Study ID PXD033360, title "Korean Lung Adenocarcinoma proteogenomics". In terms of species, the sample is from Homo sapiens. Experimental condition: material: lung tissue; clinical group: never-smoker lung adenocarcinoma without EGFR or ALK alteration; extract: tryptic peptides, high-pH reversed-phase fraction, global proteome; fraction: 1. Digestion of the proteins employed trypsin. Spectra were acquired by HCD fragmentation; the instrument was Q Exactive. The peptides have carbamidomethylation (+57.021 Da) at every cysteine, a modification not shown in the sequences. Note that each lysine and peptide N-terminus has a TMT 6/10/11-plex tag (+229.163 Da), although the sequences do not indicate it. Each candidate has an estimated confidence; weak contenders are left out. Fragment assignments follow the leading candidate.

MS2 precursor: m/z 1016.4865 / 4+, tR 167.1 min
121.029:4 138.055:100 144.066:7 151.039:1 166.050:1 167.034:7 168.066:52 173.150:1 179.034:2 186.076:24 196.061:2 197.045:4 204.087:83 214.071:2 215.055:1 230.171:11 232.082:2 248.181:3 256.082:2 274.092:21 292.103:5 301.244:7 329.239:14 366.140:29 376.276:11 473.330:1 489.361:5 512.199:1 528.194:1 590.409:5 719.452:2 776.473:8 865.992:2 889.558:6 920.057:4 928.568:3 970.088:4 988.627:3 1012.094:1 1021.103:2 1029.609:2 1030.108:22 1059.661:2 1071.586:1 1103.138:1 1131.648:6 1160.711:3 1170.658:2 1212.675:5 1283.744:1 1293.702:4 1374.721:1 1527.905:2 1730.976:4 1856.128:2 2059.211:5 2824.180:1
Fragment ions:
- HexNAc fragment, 138.055
- HexNAc fragment, 144.066
- HexNAc-2H2O, 168.066
- HexNAc-H2O, 186.076
- HexNAc, 204.087
- intact tag, 230.171
- NeuAc-H2O, 274.092
- NeuAc, 292.103
- a1, 301.244
- b1, 329.239
- HexHexNAc, 366.140
- y1, 376.276
- y2, 489.361
- HexHexNAcFuc, 512.199
- Hex2HexNAc, 528.194
- y3, 590.409
- y4, 719.452
- y5, 776.473
- y6, 889.558
- Y0++, 928.568
- y7, 988.627
- Y1++, 1030.108
- y8, 1059.661
- Y1+Fuc++, 1103.138
- Y2++, 1131.648
- y9, 1160.711
- Y3++, 1212.675
- Y4++, 1293.702
- Y5++, 1374.721
- y13, 1527.905
- Y0, 1856.128
- Y1, 2059.211
Best candidate: VPGNVTAVLGETLK plus an N-glycan near 2206 Da; its composition is open, taking the precursor as the M+1 isotope peak
ID confidence: very likely